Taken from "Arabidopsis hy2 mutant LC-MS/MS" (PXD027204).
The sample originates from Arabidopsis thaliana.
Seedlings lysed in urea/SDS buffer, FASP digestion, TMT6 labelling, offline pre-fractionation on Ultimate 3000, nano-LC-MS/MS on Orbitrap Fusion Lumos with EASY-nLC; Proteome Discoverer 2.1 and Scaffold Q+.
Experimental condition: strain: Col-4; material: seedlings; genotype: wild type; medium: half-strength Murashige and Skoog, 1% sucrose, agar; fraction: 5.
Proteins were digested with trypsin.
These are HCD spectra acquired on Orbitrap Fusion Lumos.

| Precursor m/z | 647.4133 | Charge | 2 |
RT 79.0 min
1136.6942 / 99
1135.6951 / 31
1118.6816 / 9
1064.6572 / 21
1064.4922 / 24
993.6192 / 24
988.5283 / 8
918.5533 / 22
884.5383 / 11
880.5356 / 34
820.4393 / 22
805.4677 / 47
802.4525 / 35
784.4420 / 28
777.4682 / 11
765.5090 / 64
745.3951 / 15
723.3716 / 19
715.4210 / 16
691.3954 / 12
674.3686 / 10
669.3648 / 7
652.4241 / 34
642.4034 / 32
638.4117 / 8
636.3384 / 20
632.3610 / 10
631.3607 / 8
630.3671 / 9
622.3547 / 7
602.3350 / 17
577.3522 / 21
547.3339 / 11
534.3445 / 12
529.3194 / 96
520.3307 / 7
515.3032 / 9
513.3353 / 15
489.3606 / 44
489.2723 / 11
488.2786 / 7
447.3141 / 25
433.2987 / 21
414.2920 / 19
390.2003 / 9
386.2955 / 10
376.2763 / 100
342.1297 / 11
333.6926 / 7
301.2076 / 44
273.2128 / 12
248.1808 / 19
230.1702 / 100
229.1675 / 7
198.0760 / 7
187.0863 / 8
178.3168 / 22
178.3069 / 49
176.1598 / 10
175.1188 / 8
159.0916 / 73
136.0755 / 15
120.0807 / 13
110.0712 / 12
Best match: (tmt)-AIDIYIK(tmt) [very weak]; alternatively (tmt)-AIDIYLK(tmt) [very weak]; alternatively (tmt)-AIDLYLK(tmt) [very weak]
Peak labels for the first candidate: 136.0755 (Y immonium), 230.1702 (intact tag), 273.2128 (a1), 301.2076 (b1), 376.2763 (y1), 386.2955 (a2), 414.2920 (b2), 489.3606 (y2), 529.3194 (b3), 638.4117 (precursor-H2O^2), 642.4034 (b4), 652.4241 (y3), 765.5090 (y4), 777.4682 (a5), 805.4677 (b5), 880.5356 (y5), 918.5533 (b6), 993.6192 (y6)